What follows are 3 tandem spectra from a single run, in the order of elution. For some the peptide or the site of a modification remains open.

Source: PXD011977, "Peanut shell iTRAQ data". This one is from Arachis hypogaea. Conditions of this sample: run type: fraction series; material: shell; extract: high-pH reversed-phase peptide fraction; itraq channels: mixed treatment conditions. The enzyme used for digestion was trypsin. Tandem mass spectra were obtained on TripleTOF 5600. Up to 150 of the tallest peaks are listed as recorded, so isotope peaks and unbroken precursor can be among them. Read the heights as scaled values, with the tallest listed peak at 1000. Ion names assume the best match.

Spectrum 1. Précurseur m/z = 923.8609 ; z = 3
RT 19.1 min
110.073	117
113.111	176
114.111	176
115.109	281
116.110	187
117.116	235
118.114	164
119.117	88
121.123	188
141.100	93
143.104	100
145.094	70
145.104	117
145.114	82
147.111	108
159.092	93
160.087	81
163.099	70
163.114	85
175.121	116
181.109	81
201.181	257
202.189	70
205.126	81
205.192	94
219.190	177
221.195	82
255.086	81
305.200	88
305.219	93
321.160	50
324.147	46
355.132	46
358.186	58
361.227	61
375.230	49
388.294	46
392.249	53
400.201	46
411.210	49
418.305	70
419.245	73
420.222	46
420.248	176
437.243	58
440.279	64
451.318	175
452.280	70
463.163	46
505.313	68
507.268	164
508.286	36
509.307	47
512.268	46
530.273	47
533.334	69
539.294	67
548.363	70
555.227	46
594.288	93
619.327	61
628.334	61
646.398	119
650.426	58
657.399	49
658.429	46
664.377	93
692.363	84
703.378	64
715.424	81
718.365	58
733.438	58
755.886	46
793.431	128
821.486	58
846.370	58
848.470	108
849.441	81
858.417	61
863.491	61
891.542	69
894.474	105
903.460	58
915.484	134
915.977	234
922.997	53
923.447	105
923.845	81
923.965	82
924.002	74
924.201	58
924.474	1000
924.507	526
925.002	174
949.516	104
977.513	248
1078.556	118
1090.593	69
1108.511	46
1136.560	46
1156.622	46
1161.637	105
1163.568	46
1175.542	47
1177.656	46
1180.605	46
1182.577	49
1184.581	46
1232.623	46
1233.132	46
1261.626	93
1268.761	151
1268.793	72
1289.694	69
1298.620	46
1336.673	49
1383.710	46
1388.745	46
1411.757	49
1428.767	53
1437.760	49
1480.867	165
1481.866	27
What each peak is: 113.111: tag reporter | 114.111: tag reporter | 115.109: tag reporter | 116.110: tag reporter | 117.116: tag reporter | 118.114: tag reporter | 119.117: tag reporter | 392.249: a1 | 420.248: b1 | 451.318: y1 | 533.334: b2 | 646.398: b3 | 715.424: b4-H2O | 733.438: b4 | 848.470: b5 | 949.516: a6 | 977.513: b6 | 1090.593: b7 | 1161.637: b8 | 1268.793: y6 | 1289.694: b9 | 1480.867: y8 | 1481.866: y8 M+1
Plausible peptides:
  (itraq8)-DILSDELAQPN(deam)GNVDK(itraq8)K(itraq8), 0.80

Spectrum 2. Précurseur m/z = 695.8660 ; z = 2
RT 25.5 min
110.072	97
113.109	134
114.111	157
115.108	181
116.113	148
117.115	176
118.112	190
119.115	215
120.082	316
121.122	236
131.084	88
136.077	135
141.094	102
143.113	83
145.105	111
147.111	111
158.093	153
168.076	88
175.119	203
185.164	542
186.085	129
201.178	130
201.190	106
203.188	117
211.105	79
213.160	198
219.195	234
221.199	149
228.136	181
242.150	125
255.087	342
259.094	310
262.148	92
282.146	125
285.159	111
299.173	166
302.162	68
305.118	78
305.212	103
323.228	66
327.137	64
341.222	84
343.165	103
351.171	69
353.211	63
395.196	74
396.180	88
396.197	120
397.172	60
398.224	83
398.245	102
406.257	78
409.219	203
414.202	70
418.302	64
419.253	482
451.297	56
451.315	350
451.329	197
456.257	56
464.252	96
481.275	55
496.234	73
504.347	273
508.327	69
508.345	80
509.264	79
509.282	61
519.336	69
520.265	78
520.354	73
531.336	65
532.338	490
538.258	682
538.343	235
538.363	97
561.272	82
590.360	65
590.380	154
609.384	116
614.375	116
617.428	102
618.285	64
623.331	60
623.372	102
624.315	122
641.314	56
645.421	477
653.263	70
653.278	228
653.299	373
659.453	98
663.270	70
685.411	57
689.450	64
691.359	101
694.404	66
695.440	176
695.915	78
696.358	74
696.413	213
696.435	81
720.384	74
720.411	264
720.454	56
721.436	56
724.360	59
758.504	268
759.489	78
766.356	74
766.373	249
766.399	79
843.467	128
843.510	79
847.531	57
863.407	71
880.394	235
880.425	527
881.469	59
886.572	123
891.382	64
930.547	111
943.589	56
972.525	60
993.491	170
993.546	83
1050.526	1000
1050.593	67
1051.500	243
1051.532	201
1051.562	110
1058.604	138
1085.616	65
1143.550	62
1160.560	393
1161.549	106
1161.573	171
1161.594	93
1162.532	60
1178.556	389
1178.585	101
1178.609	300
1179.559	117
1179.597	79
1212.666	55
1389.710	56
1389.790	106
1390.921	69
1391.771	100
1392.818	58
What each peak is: 113.109: tag reporter | 114.111: tag reporter | 115.108: tag reporter | 116.113: tag reporter | 117.115: tag reporter | 118.112: tag reporter | 119.115: tag reporter | 121.122: tag reporter | 158.093: y1-NH3 | 175.119: y1 | 185.164: a2 | 213.160: b2 | 262.148: y2 | 299.173: int QGL | 341.222: b3 | 398.245: b4 | 409.219: y3 | 538.258: y4 | 653.299: y5 | 720.454: b7-H2O | 721.436: b7-NH3 | 766.373: y6 | 880.425: y7 | 993.491: y8 | 1050.526: y9 | 1051.532: y9 M+1 | 1160.560: y10-H2O | 1161.549: y10-NH3 | 1161.573: y10-H2O M+1 | 1178.585: y10 | 1179.597: y10 M+1
Plausible peptides:
  IVQGLNIDEFSR, 0.99

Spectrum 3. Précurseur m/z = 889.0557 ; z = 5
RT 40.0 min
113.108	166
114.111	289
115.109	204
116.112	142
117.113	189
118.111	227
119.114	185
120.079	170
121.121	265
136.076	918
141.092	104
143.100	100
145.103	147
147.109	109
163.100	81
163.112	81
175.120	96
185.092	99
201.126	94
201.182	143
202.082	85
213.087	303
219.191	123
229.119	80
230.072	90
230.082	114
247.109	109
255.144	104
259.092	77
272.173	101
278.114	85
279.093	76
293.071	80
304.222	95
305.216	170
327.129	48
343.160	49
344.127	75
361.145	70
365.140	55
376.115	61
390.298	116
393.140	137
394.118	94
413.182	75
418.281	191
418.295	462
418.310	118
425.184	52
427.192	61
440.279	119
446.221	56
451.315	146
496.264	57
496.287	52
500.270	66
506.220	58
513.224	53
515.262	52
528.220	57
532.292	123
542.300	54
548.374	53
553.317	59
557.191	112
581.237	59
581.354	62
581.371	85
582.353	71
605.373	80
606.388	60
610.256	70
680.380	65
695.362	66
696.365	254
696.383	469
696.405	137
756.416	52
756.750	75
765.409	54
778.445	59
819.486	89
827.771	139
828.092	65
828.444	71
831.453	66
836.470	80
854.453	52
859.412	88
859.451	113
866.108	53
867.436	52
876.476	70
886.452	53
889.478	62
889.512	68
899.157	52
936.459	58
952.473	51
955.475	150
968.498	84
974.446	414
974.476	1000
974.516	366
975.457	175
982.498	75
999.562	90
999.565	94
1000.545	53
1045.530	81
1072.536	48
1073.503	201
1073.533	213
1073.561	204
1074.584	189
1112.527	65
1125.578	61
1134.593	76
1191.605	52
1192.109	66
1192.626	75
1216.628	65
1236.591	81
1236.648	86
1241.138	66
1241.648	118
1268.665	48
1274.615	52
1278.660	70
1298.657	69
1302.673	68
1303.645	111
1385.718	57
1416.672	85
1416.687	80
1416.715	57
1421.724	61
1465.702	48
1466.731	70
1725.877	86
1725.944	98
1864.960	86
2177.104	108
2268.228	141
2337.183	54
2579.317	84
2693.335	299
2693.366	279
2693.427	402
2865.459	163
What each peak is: 113.108: tag reporter | 114.111: tag reporter | 115.109: tag reporter | 116.112: tag reporter | 117.113: tag reporter | 118.111: tag reporter | 119.114: tag reporter | 121.121: tag reporter | 136.076: immonium Y | 390.298: a1 | 418.295: b1 | 451.315: y1 | 581.354: b2 | 582.353: b2 M+1 | 680.380: y4 | 696.383: b3 | 1192.626: b8
Plausible peptides:
  (itraq8)-IYDQTPIGVVM(ox)GLAWTAMGGSTLYIETTLVEEGDGK(itraq8) picked at isotope +1, 0.25
  (itraq8)-IYDQTPIGVVMGLAWTAM(ox)GGSTLYIETTLVEEGDGK(itraq8) picked at isotope +1, 0.20